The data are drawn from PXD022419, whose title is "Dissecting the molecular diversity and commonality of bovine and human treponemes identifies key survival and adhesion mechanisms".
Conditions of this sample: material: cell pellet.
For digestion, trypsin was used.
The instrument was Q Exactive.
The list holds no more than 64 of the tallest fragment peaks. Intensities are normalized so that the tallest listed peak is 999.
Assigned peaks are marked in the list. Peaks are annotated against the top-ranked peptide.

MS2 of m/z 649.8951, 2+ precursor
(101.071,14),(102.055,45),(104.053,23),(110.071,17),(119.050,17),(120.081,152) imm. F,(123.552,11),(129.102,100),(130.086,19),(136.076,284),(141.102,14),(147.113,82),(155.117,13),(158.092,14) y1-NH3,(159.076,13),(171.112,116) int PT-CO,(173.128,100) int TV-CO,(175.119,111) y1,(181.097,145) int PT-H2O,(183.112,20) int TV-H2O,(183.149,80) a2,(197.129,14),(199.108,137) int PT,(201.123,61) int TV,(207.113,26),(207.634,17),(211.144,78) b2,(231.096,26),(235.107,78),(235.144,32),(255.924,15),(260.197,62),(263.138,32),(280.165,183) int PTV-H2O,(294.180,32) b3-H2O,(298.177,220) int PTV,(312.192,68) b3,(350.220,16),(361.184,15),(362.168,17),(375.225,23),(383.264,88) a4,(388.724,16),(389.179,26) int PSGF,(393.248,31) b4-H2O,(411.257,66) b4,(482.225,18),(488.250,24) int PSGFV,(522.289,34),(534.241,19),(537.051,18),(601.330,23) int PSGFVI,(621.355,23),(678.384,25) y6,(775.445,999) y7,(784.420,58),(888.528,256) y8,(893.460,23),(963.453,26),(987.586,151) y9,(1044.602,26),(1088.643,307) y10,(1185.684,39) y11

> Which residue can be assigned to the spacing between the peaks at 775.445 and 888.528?
Observed difference: 113.083. Matching residue: leucine or isoleucine (L/I). Residue mass: 113.084.

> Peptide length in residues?
Number of residues: 12.

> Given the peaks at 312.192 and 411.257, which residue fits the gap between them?
The residue mass of valine (V) is 99.068, which matches the gap of 99.065.

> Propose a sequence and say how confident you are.
IPTVLPSGFVIR
ID confidence: high
Not ruled out: nothing close

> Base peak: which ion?
m/z 775.445 is due to y7, that is, the last 7 residues (PSGFVIR), charge 1+.